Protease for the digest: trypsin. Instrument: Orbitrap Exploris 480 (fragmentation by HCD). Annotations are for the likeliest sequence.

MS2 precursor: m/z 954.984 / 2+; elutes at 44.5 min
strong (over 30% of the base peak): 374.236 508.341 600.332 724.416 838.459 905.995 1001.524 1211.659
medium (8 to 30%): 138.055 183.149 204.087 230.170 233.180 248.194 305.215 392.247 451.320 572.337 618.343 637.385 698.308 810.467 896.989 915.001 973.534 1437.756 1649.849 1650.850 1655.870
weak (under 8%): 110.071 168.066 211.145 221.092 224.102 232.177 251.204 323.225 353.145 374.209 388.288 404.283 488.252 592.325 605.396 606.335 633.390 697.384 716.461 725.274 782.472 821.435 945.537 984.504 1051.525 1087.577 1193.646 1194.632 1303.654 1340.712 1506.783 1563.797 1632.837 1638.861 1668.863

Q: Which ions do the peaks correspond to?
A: 451.320: y1 +K[TMTpro], 508.341: y2 +G, 637.385: y3 +E, 724.416: y4 +S, 838.459: y5 +N, 1001.524: y6 +Y, 1211.659: y8 +PI, 606.335: y8^2, 1340.712: y9 +E, 1437.756: y10 +P, 698.308: b3 +[TMTpro]-S[Phospho]PE, 821.435: y5-NH3, 984.504: y6-NH3, 1193.646: y8-H2O, 1194.632: y8-NH3, 600.332: b3-H3PO4, 697.384: b4-H3PO4, 810.467: b5-H3PO4, 973.534: b6-H3PO4, 1087.577: b7-H3PO4, 1303.654: b9-H3PO4, 905.995: p-H3PO4^2, 183.149: internal PI-CO, 211.145: internal PI, 374.209: internal PIY, 488.252: internal PIYN, 305.215: intact tag

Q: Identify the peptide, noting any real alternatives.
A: {"[TMTpro]-S[Phospho]PEPIYNSEGK[TMTpro]": "confident"}

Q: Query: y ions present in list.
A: y1, y2, y3, y4, y5, y6, y8, y9 and y10.

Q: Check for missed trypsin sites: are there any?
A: No site was missed.

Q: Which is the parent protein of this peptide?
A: Splicing factor 1 (SF1, Q15637), residues 82 to 92.